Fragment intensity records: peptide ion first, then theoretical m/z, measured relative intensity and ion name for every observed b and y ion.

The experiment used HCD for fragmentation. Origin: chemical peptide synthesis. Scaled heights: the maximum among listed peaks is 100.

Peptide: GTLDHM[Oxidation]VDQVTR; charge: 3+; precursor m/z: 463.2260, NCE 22
159.076 19 b2
175.119 2 y1
188.121 1 y3++
252.150 2 y4++
262.627 1 b5++
272.160 1 b3
276.167 14 y2
309.664 3 y5++
336.145 1 b6++
375.235 19 y3
385.679 2 b7++
387.187 1 b4
432.716 1 y7++
443.192 14 b8++
501.245 9 y8++
503.294 25 y4
507.221 6 b9++
524.246 1 b5
556.756 1 b10++
558.759 35 y9++
615.301 100 y10++
618.321 16 y5
665.825 1 y11++
671.282 2 b6
717.389 2 y6
770.350 3 b7
864.424 2 y7
885.377 3 b8
1013.436 2 b9

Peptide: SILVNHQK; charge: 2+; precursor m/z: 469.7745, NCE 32
147.113 14 y1
201.123 69 b2
275.171 9 y2
313.174 3 y5++
314.207 15 b3
369.716 29 y6++
412.230 22 y3
426.259 3 y7++
526.273 37 y4
625.342 51 y5
738.426 100 y6

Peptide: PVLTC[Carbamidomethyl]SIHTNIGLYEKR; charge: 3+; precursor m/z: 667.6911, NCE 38
175.119 67 y1
197.128 100 b2
303.214 51 y2
310.213 14 b3
411.260 4 b4
432.257 17 y3
454.737 6 b8++
547.304 6 y9++
595.320 17 y4
615.833 20 y10++
658.323 6 b6
708.404 8 y5
765.425 58 y6
795.906 11 y13++
846.430 18 y14++
878.509 18 y7
902.972 19 y15++
952.507 7 y16++
992.552 42 y8
1093.600 67 y9
1230.659 40 y10